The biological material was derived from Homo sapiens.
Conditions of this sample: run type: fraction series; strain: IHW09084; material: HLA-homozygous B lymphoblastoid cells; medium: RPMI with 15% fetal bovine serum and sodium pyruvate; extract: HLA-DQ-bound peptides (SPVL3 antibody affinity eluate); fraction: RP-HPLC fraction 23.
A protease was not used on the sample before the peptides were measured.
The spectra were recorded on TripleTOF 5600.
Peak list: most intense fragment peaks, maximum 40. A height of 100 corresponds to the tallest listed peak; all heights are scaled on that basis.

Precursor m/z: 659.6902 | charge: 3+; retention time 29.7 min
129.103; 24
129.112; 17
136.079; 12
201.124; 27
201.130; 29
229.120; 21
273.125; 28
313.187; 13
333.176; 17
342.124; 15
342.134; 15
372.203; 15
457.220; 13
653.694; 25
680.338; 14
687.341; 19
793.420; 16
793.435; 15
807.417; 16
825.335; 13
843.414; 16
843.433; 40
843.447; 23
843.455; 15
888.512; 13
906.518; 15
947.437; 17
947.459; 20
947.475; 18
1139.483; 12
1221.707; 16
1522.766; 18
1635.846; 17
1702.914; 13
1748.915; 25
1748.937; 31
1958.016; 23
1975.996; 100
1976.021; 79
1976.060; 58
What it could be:
  EVILWDHKIPEDILKE 90%
Formula: C92H145N21O27 | Calculated monoisotopic mass: 1976.0619 Da | Intensity explained: 21% | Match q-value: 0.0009 | Protein match: Golgi-resident adenosine 3',5'-bisphosphate 3'-phosphatase (BPNT2, Q9NX62) | Residues: 142-157 | Protein's organism: Homo sapiens | Order taken from the database: E1-V2, W5-D6, H7-I9, P10-E16
What each peak is:
129.103; 24 <?>
129.112; 17 <?>
136.079; 12 <?>
201.124; 27 <a2+>
201.130; 29 <?>
229.120; 21 <b2+>
273.125; 28 <?>
313.187; 13 <?>
333.176; 17 <?>
342.124; 15 <?>
342.134; 15 <?>
372.203; 15 <?>
457.220; 13 <?>
653.694; 25 <precursor-H2O+++>
680.338; 14 <?>
687.341; 19 <?>
793.420; 16 <?>
793.435; 15 <?>
807.417; 16 <?>
825.335; 13 <?>
843.414; 16 <?>
843.433; 40 <?>
843.447; 23 <y7+>
843.455; 15 <?>
888.512; 13 <?>
906.518; 15 <b15-H2O++>
947.437; 17 <?>
947.459; 20 <?>
947.475; 18 <?>
1139.483; 12 <?>
1221.707; 16 <y10+>
1522.766; 18 <y12+>
1635.846; 17 <y13+>
1702.914; 13 <?>
1748.915; 25 <?>
1748.937; 31 <y14+>
1958.016; 23 <?>
1975.996; 100 <?>
1976.021; 79 <?>
1976.060; 58 <?>